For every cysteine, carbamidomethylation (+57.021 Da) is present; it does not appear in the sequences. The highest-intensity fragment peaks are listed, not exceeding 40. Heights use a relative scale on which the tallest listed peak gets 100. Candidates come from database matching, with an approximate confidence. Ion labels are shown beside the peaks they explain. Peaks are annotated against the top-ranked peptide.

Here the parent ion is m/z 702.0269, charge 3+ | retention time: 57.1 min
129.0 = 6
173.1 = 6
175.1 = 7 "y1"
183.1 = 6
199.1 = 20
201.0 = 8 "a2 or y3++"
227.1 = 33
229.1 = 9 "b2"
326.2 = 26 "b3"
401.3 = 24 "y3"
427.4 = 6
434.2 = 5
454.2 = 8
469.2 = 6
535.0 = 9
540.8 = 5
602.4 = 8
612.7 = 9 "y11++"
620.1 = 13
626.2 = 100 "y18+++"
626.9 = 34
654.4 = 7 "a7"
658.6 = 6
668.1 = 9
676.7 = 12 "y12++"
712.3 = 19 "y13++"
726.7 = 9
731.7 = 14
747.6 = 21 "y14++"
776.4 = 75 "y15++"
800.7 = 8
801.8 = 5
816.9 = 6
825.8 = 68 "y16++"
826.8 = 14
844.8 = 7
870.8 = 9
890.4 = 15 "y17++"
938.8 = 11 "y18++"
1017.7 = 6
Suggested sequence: LDPEVGAAQATDHATLIPER, near certain
Error: -0.4 ppm
Matched intensity: 62%
Backbone bonds with an ion: 10 of 19
Neutral mass: 2103.059 Da

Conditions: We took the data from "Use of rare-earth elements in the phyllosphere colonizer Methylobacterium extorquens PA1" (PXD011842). This one is from Methylorubrum extorquens PA1. Experimental condition: strain: PA1; material: bacterial cells. Protein cleavage by trypsin. The spectra come from Orbitrap Fusion, and fragmentation was by HCD. The fragment scans are low resolution (about ±0.5 m/z).